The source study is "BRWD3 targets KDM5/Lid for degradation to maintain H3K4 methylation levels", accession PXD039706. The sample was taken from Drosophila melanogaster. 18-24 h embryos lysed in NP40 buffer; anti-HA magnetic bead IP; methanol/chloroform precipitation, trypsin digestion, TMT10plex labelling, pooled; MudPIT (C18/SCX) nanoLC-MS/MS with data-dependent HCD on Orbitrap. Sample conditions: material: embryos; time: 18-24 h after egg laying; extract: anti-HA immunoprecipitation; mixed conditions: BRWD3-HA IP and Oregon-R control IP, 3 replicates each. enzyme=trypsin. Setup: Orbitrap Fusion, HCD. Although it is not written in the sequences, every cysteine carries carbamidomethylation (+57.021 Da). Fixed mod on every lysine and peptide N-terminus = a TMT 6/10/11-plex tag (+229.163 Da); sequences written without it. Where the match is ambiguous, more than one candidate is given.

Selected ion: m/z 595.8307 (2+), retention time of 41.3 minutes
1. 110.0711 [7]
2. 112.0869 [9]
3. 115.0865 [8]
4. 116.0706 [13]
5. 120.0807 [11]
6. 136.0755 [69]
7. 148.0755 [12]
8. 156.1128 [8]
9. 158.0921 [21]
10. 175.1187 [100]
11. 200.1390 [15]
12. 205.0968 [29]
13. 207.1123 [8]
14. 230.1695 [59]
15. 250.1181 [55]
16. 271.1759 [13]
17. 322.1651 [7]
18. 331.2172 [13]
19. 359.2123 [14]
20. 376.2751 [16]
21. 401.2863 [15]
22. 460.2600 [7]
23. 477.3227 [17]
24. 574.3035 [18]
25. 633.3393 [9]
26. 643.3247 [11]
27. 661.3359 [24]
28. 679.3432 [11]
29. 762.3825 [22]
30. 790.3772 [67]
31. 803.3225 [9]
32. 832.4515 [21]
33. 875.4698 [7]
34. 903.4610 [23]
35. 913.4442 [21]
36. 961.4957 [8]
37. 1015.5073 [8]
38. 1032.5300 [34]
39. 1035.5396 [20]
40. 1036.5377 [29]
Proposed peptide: ETNSELLR - near certain, 99%
Mods: only the fixed ones; Theoretical neutral mass: 1189.6506 Da; Mass error: -3.1 ppm; Bonds covered: 7 of 7; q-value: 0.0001; Observed mass: 1189.647 Da
Peak identities:
1. 110.0711 [7] = unknown
2. 112.0869 [9] = immonium R-NH3
3. 115.0865 [8] = unknown
4. 116.0706 [13] = unknown
5. 120.0807 [11] = unknown
6. 136.0755 [69] = unknown
7. 148.0755 [12] = unknown
8. 156.1128 [8] = unknown
9. 158.0921 [21] = y1-NH3
10. 175.1187 [100] = y1
11. 200.1390 [15] = unknown
12. 205.0968 [29] = unknown
13. 207.1123 [8] = unknown
14. 230.1695 [59] = cleaved tag
15. 250.1181 [55] = unknown
16. 271.1759 [13] = y2-NH3
17. 322.1651 [7] = unknown
18. 331.2172 [13] = a1
19. 359.2123 [14] = b1
20. 376.2751 [16] = unknown
21. 401.2863 [15] = y3
22. 460.2600 [7] = b2
23. 477.3227 [17] = unknown
24. 574.3035 [18] = b3
25. 633.3393 [9] = a4
26. 643.3247 [11] = b4-H2O
27. 661.3359 [24] = b4
28. 679.3432 [11] = unknown
29. 762.3825 [22] = a5
30. 790.3772 [67] = b5
31. 803.3225 [9] = unknown
32. 832.4515 [21] = y7
33. 875.4698 [7] = a6
34. 903.4610 [23] = b6
35. 913.4442 [21] = unknown
36. 961.4957 [8] = unknown
37. 1015.5073 [8] = unknown
38. 1032.5300 [34] = unknown
39. 1035.5396 [20] = unknown
40. 1036.5377 [29] = unknown